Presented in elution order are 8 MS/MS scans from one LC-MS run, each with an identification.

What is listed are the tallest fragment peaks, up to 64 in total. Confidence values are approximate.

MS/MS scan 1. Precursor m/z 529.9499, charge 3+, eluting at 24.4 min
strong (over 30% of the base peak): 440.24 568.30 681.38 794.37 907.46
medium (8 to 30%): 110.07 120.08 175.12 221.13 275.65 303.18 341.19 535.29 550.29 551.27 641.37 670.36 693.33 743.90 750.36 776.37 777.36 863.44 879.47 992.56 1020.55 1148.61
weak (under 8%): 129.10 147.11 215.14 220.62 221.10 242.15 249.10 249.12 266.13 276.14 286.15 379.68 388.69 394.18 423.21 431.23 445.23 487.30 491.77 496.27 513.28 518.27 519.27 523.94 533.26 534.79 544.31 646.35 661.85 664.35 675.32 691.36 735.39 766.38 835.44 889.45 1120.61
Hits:
  TFNRSSTLIQHQR, probability 99%
Protein match: Zinc finger protein 768 (ZNF768, Q9H5H4)
Taxon: Homo sapiens
Residues whose order the peaks leave open: N3-R4, T7-L8
Fragment ions:
- Imm-H, 110.07
- Imm-F, 120.08
- y1, 175.12
- int. TL, 215.14
- y3²⁺, 220.62
- a2, 221.13
- int. IQ, 242.15
- b2, 249.12
- int. QH, 266.13
- y4-NH3²⁺, 276.14
- y2-NH3, 286.15
- y2, 303.18
- y5²⁺, 341.19
- b7-H2O²⁺, 388.69
- int. QHQ, 394.18
- y3-NH3, 423.21
- y3, 440.24
- b8-H2O²⁺, 445.23
- y8²⁺, 491.77
- y12³⁺, 496.27
- b4, 519.27
- precursor-H2O³⁺, 523.94
- y9²⁺, 535.29
- y4-H2O, 550.29
- y4-NH3, 551.27
- y4, 568.30
- y11-NH3²⁺, 661.85
- y5-NH3, 664.35
- y11²⁺, 670.36
- b6-H2O, 675.32
- y5, 681.38
- b6, 693.33
- y12-NH3²⁺, 735.39
- y12²⁺, 743.90
- b7-H2O, 776.37
- b7-NH3, 777.36
- a8, 879.47
- b8-H2O, 889.45
- b8, 907.46
- a9, 992.56
- b9, 1020.55
- a10, 1120.61
- b10, 1148.61

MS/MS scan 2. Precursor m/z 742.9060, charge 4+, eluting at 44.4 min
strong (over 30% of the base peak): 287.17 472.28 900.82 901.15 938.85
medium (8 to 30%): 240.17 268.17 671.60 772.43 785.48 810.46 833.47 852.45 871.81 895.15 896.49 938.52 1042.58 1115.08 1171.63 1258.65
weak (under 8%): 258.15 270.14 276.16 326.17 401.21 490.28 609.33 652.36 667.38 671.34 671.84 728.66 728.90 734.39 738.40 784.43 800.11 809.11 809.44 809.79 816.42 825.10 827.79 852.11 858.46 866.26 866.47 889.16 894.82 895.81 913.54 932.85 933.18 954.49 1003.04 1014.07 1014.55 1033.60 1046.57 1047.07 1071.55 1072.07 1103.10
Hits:
  GPISDALAHHLRERHQVIQTVHPVEK via the M+1 peak, probability 85%
Protein match: Activity-dependent neuroprotector homeobox protein (ADNP, Q9H2P0)
Taxon: Homo sapiens
Residues whose order the peaks leave open: G1-P2, L7-V21, P23-V24, E25-K26
Fragment ions:
- a3, 240.17
- y2-H2O, 258.15
- b3, 268.17
- y2, 276.16
- int. PVE, 326.17
- y4, 472.28
- y5, 609.33
- precursor-NH3⁴⁺, 738.40
- y20³⁺, 809.79
- y21³⁺, 833.47
- y22³⁺, 871.81
- y23³⁺, 900.82
- y23³⁺ isotope, 901.15
- y24³⁺, 938.52
- y24³⁺ isotope, 938.85
- b21-NH3²⁺, 1171.63

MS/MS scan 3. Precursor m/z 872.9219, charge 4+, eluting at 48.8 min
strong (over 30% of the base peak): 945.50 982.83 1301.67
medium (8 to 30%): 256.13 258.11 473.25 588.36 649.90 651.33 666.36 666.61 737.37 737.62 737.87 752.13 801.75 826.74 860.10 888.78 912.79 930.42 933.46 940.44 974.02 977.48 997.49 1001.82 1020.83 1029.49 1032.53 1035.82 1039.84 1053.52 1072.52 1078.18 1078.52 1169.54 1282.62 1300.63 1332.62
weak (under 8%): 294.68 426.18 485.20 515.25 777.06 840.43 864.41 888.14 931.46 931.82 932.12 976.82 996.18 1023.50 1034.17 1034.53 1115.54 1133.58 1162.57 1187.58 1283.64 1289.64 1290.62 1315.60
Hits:
  (+43.01)-AAADGGGPGGASVGTEEDGGGVGHRTVYLFDRREK, probability 90%
Protein match: Structural maintenance of chromosomes flexible hinge domain-containing protein 1 (SMCHD1, A6NHR9)
Taxon: Homo sapiens
Residues whose order the peaks leave open: A1-A3, P8-G9, G10-A11, S12-V13, G14-D18, G20-D31, R32-K35
Fragment ions:
- int. AAD, 258.11
- y4²⁺, 294.68
- y4, 588.36
- y22³⁺, 826.74
- y24³⁺, 888.78
- y26³⁺, 931.46
- y16²⁺, 945.50
- y17²⁺, 974.02
- y28³⁺, 982.83
- y29³⁺, 1001.82
- y30³⁺, 1020.83
- y31³⁺, 1039.84
- y32³⁺, 1078.18
- y32³⁺ isotope, 1078.52

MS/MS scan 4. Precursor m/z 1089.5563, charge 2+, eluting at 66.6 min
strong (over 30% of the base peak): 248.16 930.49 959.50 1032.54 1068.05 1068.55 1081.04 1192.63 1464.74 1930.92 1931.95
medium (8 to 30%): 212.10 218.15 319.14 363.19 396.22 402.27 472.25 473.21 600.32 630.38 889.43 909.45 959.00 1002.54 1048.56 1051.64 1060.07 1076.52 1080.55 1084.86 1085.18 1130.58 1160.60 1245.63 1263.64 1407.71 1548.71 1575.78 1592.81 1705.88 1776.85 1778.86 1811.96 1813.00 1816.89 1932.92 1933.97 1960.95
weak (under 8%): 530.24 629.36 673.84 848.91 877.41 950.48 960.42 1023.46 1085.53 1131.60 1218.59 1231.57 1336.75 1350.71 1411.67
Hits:
  (+43.01)-AFGPGLQGGSAGSPARFTIDTK, probability 99%
Protein match: Filamin-A (FLNA, P21333)
Taxon: Homo sapiens
Residues whose order the peaks leave open: P4-G5, S10-A11, G12-S13, P14-I19, T21-K22
Fragment ions:
- int. GPG, 212.10
- y2, 248.16
- b3, 319.14
- y3, 363.19
- int. PGLQ, 396.22
- b5, 473.21
- y19²⁺, 930.49
- y20-NH3²⁺, 950.48
- y20²⁺, 959.00
- y21²⁺, 1032.54
- y9, 1048.56
- precursor-H2O²⁺, 1080.55
- precursor-NH3²⁺, 1081.04
- y11, 1192.63
- y13, 1350.71
- y14, 1407.71
- y15, 1464.74
- y16-NH3, 1575.78
- y16, 1592.81
- y17, 1705.88
- b20, 1930.92

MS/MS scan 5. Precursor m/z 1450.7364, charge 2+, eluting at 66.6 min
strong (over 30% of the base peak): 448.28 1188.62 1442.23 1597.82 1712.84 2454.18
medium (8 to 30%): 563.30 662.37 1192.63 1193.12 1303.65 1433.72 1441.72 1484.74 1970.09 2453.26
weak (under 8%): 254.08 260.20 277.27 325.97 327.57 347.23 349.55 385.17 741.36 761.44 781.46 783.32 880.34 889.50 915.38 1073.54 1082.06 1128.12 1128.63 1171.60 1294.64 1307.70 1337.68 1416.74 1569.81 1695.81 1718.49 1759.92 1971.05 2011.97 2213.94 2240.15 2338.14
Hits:
  NLSSDEATNPISRVLN(+0.98)GNQQVVDTSLK, probability 90%
Protein match: FMR1-interacting protein NUFIP2 (NUFIP2, Q7Z417)
Taxon: Homo sapiens
Residues whose order the peaks leave open: N1-D5, E6-V14, G17-Q19, L26-K27
Fragment ions:
- y2, 260.20
- y3, 347.23
- b4-NH3, 385.17
- y4, 448.28
- y5, 563.30
- y6, 662.37
- y7, 761.44
- y8, 889.50
- b9-NH3, 915.38
- y11-NH3, 1171.60
- y11, 1188.62
- y22²⁺, 1192.63
- y22²⁺ isotope, 1193.12
- y12, 1303.65
- y13, 1416.74
- precursor-H2O²⁺, 1441.72
- precursor-NH3²⁺, 1442.23
- b14, 1484.74
- b15, 1597.82
- b16-NH3, 1695.81
- b16, 1712.84
- b19, 2011.97

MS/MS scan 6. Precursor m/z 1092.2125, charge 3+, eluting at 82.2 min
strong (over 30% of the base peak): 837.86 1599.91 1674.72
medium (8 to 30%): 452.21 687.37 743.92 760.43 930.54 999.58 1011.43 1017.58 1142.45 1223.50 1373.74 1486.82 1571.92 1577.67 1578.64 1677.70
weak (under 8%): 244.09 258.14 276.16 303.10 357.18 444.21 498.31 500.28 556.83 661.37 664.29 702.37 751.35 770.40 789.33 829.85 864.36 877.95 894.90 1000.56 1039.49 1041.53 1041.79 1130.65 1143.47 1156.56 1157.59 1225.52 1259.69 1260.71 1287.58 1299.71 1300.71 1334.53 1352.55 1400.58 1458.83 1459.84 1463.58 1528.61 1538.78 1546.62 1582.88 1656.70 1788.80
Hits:
  ERLVYVGISIENIIPPQEPDFSEDQEEK via the M+1 peak, probability 90%
Protein match: Remodeling and spacing factor 1 (RSF1, Q96T23)
Taxon: Homo sapiens
Residues whose order the peaks leave open: E1-V4, G7-I8, P16-Q17, P19-D20, S22-E26, E27-K28
Fragment ions:
- int. EN, 244.09
- y2-H2O, 258.14
- y2, 276.16
- int. IEN, 357.18
- int. SIEN, 444.21
- int. PPQE, 452.21
- b4, 498.31
- b9-H2O²⁺, 500.28
- b10-H2O²⁺, 556.83
- b5, 661.37
- int. PPQEPD, 664.29
- b12²⁺, 687.37
- b13²⁺, 743.92
- b6, 760.43
- y13²⁺, 789.33
- y14²⁺, 837.86
- y7, 864.36
- b8, 930.54
- b9-NH3, 1000.56
- y8, 1011.43
- b9, 1017.58
- b10, 1130.65
- y10, 1223.50
- b11, 1259.69
- y11-H2O, 1334.53
- y11, 1352.55
- b12, 1373.74
- a13, 1458.83
- a13 isotope, 1459.84
- y12-NH3, 1463.58
- b13, 1486.82
- a14, 1571.92
- y13, 1577.67
- b14-NH3, 1582.88
- b14, 1599.91
- y14-H2O, 1656.70
- y14, 1674.72

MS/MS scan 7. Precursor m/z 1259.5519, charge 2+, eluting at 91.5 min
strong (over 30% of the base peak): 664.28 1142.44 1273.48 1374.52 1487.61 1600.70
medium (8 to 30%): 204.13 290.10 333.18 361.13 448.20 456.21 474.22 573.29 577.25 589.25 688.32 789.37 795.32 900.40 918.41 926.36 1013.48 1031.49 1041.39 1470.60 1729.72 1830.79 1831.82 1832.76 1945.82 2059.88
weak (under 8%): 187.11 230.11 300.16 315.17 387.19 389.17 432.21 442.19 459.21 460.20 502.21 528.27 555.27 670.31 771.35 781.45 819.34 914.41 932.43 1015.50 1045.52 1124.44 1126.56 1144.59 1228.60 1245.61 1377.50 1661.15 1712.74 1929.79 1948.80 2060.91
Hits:
  VSSDALDTELLTMTDMMSEDEGK, probability 99%
Protein match: Zinc finger MYM-type protein 2 (ZMYM2, Q9UBW7)
Taxon: Homo sapiens
Residues whose order the peaks leave open: V1-S2, S3-D4, G22-K23
Fragment ions:
- b2, 187.11
- y2, 204.13
- int. SSD, 290.10
- int. DAL, 300.16
- y3-H2O, 315.17
- y3, 333.18
- int. SSDA, 361.13
- int. SDAL, 387.19
- b4, 389.17
- a5, 432.21
- b5-H2O, 442.19
- y4, 448.20
- b5, 460.20
- b6-H2O, 555.27
- b6, 573.29
- y5, 577.25
- y6, 664.28
- b7-H2O, 670.31
- b7, 688.32
- b8-H2O, 771.35
- b8, 789.37
- y7, 795.32
- b9-H2O, 900.40
- b9, 918.41
- y8, 926.36
- b10-H2O, 1013.48
- b10, 1031.49
- y9, 1041.39
- b11-H2O, 1126.56
- y10, 1142.44
- b12, 1245.61
- y11, 1273.48
- y12, 1374.52
- y13, 1487.61
- y14, 1600.70
- y16, 1830.79
- y17, 1945.82

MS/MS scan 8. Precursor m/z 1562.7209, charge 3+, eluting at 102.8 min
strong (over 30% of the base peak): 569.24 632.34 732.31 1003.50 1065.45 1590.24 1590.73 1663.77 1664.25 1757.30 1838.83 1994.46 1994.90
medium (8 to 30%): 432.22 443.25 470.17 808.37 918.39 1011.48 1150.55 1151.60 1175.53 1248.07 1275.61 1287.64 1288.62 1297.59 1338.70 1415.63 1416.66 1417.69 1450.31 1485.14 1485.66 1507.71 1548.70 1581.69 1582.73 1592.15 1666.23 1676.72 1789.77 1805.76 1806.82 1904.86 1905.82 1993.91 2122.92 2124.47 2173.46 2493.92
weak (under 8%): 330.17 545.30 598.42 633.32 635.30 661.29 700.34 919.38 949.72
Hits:
  LVETPC(+57.02)PDVYWFPIFTEVAC(+57.02)DELVEEMEHFGQWSLGNNK, probability 90%
Protein match: Procollagen-lysine,2-oxoglutarate 5-dioxygenase 1 (PLOD1, Q02809)
Taxon: Homo sapiens
Residues whose order the peaks leave open: L1-T4, P5-C6, P7-V9, Y10-W11, P13-I14, F15-L23, E26-M27, G31-W33, G36-K39
Fragment ions:
- int. VET, 330.17
- y4, 432.22
- b4, 443.25
- int. PC(+57.02)PD, 470.17
- y5, 545.30
- int. PC(+57.02)PDV, 569.24
- y6, 632.34
- y11-H2O²⁺, 635.30
- b6, 700.34
- int. PC(+57.02)PDVY, 732.31
- int. PDVYWF, 808.37
- y9, 1003.50
- b9, 1011.48
- y10, 1150.55
- y11, 1287.64
- y12, 1416.66
- y25²⁺, 1485.14
- b12, 1507.71
- y27-NH3²⁺, 1581.69
- y27²⁺, 1590.24
- y27²⁺ isotope, 1590.73
- y28²⁺, 1663.77
- y14, 1676.72
- y15, 1805.76
- y16, 1904.86
- y33²⁺, 1993.91

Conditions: Sample organism: Homo sapiens. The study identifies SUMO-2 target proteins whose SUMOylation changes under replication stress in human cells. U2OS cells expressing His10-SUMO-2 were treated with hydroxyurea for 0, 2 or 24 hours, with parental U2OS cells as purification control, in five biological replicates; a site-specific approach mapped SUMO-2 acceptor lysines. Recorded for this sample: strain: U2OS; treatment: hydroxyurea; time: 24 h; extract: His10-SUMO-2 conjugate purification (denaturing). The peptides come from proteins digested with trypsin. Peptide fragmentation: HCD.